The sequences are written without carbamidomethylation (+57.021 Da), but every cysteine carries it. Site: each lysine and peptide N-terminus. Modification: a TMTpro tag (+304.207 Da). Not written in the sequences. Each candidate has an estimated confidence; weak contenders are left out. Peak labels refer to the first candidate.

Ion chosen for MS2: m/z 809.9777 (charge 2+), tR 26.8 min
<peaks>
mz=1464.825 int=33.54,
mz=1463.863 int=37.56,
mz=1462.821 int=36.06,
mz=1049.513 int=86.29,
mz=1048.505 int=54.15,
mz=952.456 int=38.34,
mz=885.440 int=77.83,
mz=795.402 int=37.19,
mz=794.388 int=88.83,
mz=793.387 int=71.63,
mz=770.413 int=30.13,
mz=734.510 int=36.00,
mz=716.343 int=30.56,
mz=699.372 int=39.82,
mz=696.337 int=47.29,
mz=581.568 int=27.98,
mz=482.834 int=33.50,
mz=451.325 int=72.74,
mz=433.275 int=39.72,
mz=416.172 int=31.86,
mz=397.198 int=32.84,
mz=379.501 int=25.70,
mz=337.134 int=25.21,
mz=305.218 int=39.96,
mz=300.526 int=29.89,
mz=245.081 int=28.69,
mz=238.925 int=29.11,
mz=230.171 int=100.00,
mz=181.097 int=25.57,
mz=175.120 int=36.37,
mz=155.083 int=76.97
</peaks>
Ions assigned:
451.325  y1 +K
734.510  y4 +GLL
433.275  b1 +Q
699.372  b3 +EH
770.413  b4 +A
885.440  b5 +D
Candidate sequences:
#1 QEHADGLLK: 98%
Modified residues: only the fixed ones; Calculated monoisotopic mass: 1617.9336 Da; Explained intensity: 21%; Organism: Mus musculus; Measured neutral mass: 1617.941 Da; Residues whose order the peaks leave open: E2-H3, G6-L8

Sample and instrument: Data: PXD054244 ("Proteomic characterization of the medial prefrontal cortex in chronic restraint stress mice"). The sample is from Mus musculus. Cleaved with trypsin. Source instrument: Orbitrap Fusion Lumos.